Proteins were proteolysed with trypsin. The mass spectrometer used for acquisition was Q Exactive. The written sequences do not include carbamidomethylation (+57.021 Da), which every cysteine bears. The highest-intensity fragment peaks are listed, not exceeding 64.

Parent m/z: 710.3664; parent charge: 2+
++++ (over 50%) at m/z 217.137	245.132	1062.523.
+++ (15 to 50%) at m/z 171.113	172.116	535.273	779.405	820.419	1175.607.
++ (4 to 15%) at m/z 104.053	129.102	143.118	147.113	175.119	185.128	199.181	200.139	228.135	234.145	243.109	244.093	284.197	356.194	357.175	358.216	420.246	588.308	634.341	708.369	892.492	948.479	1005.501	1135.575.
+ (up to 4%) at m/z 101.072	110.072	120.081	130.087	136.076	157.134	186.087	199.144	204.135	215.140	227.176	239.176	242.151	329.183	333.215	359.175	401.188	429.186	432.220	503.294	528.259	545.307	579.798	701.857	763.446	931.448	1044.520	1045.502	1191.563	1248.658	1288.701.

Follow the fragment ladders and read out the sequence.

From precursor m/z 710.3664 and charge 2+, the neutral mass comes to 1418.718 Da.

y series (read from the C-terminus; start 19.018, water plus a proton):
y1 147.113: +128.095 = K
y2 234.145: +87.032 = S
y3 333.215: +99.070 = V
y4 420.246: +87.031 = S
y5 535.273: +115.027 = D
y6 634.341: +99.068 = V
y7 820.419: +186.078 = W
y8 948.479: +128.060 = Q
y9 1005.501: +57.022 = G
y10 1062.523: +57.022 = G
y11 1175.607: +113.084 = L/I
y12 1288.701: +113.094 = L/I
From the final y ion to the full peptide (MH+): 131.02 = M

b series (read from the N-terminus; start 1.007, a proton):
b2 245.132: +244.125 = a gap consistent with F + P, or L/I + M
b3 358.216: +113.084 = L/I

Answer: the peptide is MLIGGQWVDSVSK, with calculated mass 1418.723 Da. Telling L from I takes more than these masses.

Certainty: 99%
Explained peaks:
imm(Q): 101.072
imm(M): 104.053
y1-H2O: 129.102
y1-NH3: 130.087
int(IG-CO): 143.118
y1: 147.113
int(IG): 171.113
int(GQ): 186.087
int(LI-CO): 199.181
a2: 217.137
int(LI): 227.176
int(IGG): 228.135
y2: 234.145
int(GGQ): 243.109
b2: 245.132
int(LIG): 284.197
y3: 333.215
int(IGGQ): 356.194
b3: 358.216
int(WVD): 401.188
y4: 420.246
int(GGQW): 429.186
y5: 535.273
y11-NH3^2: 579.798
y11^2: 588.308
y6: 634.341
prec-NH3^2: 701.857
y7: 820.419
y8-NH3: 931.448
y8: 948.479
y9: 1005.501
y10-H2O: 1044.520
y10-NH3: 1045.502
y10: 1062.523
y11: 1175.607
y12: 1288.701